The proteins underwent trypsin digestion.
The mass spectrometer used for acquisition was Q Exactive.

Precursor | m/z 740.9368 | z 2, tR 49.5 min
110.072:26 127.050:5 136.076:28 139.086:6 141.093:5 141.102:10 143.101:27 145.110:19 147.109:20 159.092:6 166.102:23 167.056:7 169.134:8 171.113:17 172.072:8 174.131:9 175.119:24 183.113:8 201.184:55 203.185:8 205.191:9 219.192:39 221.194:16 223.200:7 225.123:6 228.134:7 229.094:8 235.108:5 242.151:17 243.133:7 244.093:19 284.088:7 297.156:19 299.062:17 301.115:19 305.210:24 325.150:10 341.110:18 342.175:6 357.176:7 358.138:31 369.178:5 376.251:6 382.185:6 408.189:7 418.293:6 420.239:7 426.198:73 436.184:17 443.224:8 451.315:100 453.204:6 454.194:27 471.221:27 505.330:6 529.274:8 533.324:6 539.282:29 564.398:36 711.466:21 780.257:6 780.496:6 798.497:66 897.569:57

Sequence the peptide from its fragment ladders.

The neutral mass is 1479.859 Da for the 2+ precursor at m/z 740.9368.

Take water plus a proton (19.018) as the start and read the y series from the C-terminus:
y1 451.315: +432.297 = K(+304.21)
y2 564.398: +113.083 = L/I
y3 711.466: +147.068 = F
y4 798.497: +87.031 = S
y5 897.569: +99.072 = V
Between the last y ion and the whole peptide (MH+): 583.30 = a stretch of undetermined residues

b series, N-terminal end first, starting from the mass of a proton (1.007):
b2 171.113: +170.106 = perhaps A + V, or G + L/I (order unknown)
b3 228.134: +57.021 = G
b4 342.175: +114.041 = N
b5 471.221: +129.046 = E

The complement of y 897.569 lies 113.08 from b 471.221: L/I

The steps fix <gap 170.106>GNELVSFLK[+304.2054], where a mass stands for residues that they leave open. I and L are not distinguished.

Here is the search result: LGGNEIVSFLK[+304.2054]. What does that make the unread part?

- LG: calculated 170.106, observed 170.106
Total: 1479.860 Da calculated, 1479.859 Da from the precursor.

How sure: firm, 99%
What each peak is:
m/z 451.315: y1+
m/z 564.398: y2+
m/z 711.466: y3+
m/z 798.497: y4+
m/z 897.569: y5+
m/z 171.113: b2+
m/z 228.134: b3+
m/z 342.175: b4+
m/z 471.221: b5+
m/z 780.496: y4-H2O+
m/z 325.150: b4-NH3+
m/z 453.204: b5-H2O+
m/z 454.194: b5-NH3+
m/z 443.224: a5+
m/z 301.115: int GNE
m/z 357.176: int NEI
m/z 305.210: cleaved tag